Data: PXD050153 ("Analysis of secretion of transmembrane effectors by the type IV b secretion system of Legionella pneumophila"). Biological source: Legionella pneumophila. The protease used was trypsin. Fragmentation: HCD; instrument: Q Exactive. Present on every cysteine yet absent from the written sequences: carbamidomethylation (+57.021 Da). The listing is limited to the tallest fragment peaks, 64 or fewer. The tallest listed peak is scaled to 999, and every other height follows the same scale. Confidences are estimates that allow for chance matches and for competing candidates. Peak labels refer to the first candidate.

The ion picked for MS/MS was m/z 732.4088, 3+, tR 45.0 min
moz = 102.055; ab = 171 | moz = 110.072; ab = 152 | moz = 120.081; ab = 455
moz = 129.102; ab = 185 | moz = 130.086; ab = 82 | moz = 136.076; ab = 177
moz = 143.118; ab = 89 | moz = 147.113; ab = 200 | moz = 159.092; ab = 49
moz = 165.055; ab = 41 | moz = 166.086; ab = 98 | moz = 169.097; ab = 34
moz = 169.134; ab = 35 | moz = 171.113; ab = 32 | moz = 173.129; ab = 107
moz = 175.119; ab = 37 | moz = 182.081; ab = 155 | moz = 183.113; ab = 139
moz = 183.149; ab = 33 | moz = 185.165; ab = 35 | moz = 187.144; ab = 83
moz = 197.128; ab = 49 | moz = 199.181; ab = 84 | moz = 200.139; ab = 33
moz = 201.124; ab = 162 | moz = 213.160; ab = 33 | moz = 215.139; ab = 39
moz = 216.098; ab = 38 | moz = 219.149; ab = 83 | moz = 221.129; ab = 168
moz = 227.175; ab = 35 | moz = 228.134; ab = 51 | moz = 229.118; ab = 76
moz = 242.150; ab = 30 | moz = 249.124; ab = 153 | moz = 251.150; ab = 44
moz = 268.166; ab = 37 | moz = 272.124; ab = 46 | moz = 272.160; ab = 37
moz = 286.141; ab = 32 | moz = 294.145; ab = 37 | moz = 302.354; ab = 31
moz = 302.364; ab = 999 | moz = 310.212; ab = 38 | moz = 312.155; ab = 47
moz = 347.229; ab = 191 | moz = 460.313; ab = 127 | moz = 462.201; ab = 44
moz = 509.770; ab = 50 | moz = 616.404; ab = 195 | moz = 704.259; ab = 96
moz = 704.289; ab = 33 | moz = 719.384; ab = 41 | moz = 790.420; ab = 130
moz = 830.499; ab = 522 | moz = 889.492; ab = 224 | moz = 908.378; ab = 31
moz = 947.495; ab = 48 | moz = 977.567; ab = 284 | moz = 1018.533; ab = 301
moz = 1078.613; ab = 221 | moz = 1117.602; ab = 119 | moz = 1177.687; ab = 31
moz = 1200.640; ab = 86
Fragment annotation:
| m/z | ion |
|---|---|
| 147.113 | y1 |
| 347.229 | y3 |
| 460.313 | y4 |
| 616.404 | y6 |
| 830.499 | y8 |
| 977.567 | y9 |
| 1078.613 | y10 |
| 1177.687 | y11 |
| 169.097 | b2 |
| 268.166 | b3 |
| 790.420 | b8 |
| 889.492 | b9 |
| 1018.533 | b10 |
| 509.770 | b10(2+) |
| 1117.602 | b11 |
| 129.102 | y1-18 |
| 130.086 | y1-17 |
| 1200.640 | b12-18 |
| 169.134 | int PV-28 |
| 173.129 | int VT-28 |
| 183.113 | int VT-18 |
| 185.165 | int VI-28 |
| 187.144 | int IT-28 |
| 197.128 | int PV |
| 201.124 | int VT |
| 213.160 | int VI |
| 215.139 | int IT |
| 221.129 | int TF-28 |
| 229.118 | int VE |
| 249.124 | int TF |
| 251.150 | int IH |
| 272.124 | int VDG |
| 310.212 | int PVI |
| 102.055 | immonium E |
| 110.072 | immonium H |
| 120.081 | immonium F |
Top hit: APVIHSANVEVTFVDGVITVK 98%
Modified residues: none; Intensity explained: 66%; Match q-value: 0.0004; Protein match: Large ribosomal subunit protein uL6 (rplF, Q5ZYM8); Location: 7-27; Organism: Legionella pneumophila; Order not fixed by the main ion series: A1-P2, I4-N8, V14-D15, G16-V17, T19-V20